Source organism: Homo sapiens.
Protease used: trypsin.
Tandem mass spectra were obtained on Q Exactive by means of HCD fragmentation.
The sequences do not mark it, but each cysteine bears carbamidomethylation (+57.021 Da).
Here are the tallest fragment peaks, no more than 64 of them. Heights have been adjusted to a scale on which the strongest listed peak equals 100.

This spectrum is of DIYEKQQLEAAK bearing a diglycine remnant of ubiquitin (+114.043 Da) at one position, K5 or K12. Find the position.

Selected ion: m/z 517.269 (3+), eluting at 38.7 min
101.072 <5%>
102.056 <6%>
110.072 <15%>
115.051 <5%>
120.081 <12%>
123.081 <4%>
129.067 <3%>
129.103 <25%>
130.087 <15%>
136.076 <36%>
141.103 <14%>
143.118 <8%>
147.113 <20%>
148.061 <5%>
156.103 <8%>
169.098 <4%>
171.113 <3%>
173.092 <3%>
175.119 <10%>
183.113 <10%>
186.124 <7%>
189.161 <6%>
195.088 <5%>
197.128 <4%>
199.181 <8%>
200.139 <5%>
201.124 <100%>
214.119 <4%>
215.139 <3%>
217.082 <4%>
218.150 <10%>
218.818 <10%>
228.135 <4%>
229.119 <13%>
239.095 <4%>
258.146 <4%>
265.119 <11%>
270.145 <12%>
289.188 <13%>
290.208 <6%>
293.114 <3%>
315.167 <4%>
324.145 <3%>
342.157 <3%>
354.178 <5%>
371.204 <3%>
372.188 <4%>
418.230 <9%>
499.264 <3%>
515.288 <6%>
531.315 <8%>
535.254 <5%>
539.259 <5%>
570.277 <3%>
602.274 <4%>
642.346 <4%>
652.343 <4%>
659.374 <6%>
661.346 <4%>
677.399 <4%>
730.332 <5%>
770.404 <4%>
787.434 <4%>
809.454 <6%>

The modified residue is K5: DIYEK(gg)QQLEAAK. y1 at 147.113, y2 at 218.150 and y3 at 289.188 can be explained by K5 but not by K12.

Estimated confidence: 99%
Fragment annotation: 147.11: y1; 218.15: y2; 289.19: y3; 418.23: y4; 531.32: y5; 659.37: y6; 787.43: y7; 515.29: y8++; 661.35: y10++; 229.12: b2; 129.10: y1-H2O; 130.09: y1-NH3; 200.14: y2-H2O; 642.35: y6-NH3; 770.40: y7-NH3; 652.34: y10-H2O++; 201.12: a2; 265.12: YE-CO internal; 293.11: YE internal; 354.18: EK(gg)-H2O internal; 371.20: K(gg)Q internal; 372.19: EK(gg) internal; 499.26: K(gg)QQ internal; 535.25: YEK(gg) internal; 101.07: immonium Q; 102.06: immonium E; 136.08: immonium Y